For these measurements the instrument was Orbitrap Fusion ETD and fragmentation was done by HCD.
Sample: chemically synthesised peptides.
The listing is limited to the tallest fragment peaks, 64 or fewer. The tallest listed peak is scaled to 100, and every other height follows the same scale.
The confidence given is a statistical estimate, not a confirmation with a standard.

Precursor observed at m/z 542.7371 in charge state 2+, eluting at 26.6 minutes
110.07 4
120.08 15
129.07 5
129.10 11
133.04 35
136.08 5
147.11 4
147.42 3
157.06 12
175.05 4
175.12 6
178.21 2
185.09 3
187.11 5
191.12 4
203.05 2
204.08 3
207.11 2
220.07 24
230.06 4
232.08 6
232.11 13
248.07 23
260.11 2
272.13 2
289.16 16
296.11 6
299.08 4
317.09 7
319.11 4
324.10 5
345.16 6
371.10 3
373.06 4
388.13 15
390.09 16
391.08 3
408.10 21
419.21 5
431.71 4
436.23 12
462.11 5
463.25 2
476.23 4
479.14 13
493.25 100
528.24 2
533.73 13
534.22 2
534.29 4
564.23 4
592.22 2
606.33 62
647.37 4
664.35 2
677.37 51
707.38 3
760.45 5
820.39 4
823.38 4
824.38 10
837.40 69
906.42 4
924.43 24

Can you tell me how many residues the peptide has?
The peptide has 10 residues.

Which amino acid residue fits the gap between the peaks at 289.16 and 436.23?
Taking the difference yields 147.07, in agreement with phenylalanine (F), residue mass 147.07.

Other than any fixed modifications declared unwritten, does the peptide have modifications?
Yes, list carbamidomethylation on C1 and carbamidomethylation on C3.

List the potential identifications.
C[Carbamidomethyl]SC[Carbamidomethyl]ALGFGGR (prob. 99%)

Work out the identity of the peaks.
493.25: y5
837.40: y8
606.33: y6
677.37: y7
133.04: a1
924.43: y9
220.07: a2
248.07: b2
408.10: b3
390.09: b3-H2O
289.16: y3
120.08: imm F
533.73: parent-H2O^2
479.14: b4
436.23: y4
175.12: y1
345.16: internal C[Carbamidomethyl]AL
232.08: internal C[Carbamidomethyl]A
419.21: y8^2
319.11: internal SC[Carbamidomethyl]A
906.42: y9-H2O
230.06: b2-H2O
476.23: y5-NH3
564.23: a5
204.08: internal C[Carbamidomethyl]A-CO
534.22: parent-NH3^2
272.13: y3-NH3
592.22: b5

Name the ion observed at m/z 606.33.
At m/z 606.33: y6, corresponding to the last 6 residues (LGFGGR), charge 1+.